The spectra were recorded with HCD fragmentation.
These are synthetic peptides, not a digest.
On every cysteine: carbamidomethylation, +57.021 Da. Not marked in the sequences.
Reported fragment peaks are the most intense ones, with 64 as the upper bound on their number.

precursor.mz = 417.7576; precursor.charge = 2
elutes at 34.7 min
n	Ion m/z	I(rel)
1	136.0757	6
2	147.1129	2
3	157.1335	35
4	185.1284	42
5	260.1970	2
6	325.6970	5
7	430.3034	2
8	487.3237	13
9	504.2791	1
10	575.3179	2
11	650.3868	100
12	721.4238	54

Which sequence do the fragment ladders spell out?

Given a precursor m/z of 417.7576 and a charge of 2+, the neutral mass equals 833.501 Da.

y ladder, read from the C-terminal end, beginning with water plus a proton (19.018):
y1 147.1129: +128.0951 = K
y2 260.1970: +113.0841 = L/I
y4 430.3034: +170.1064 = a mass that would fit A + V, or G + L/I
y5 487.3237: +57.0203 = G
y6 650.3868: +163.0631 = Y
y7 721.4238: +71.0370 = A
From the end of the y ladder to the whole peptide (MH+): 113.08 = L/I

With a proton (1.007) as the starting point, the b ladder from the N-terminus reads:
b2 185.1284: +184.1211 = a mass that would fit A + L/I
b? 575.3179: +390.1895 = a gap (residues unknown)
The whole peptide (MH+ - H2O) lies 241.18 above the last b ion, matching a mass that would fit K + L/I

Combined: LAYG<170.1064>LK. These steps give only the mass of each gap. Leu and Ile weigh the same, so both are written L.

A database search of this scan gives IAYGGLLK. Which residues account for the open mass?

Gap 170.1064 -> GL (170.106)
The peptide's calculated mass is 833.501 Da.

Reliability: firm
Fragment annotation:
imm. Y	136.08
y1	147.11
a2	157.13
b2	185.13
y2	260.20
y6(2+)	325.70
y4	430.30
y5	487.32
b6	575.32
y6	650.39
y7	721.42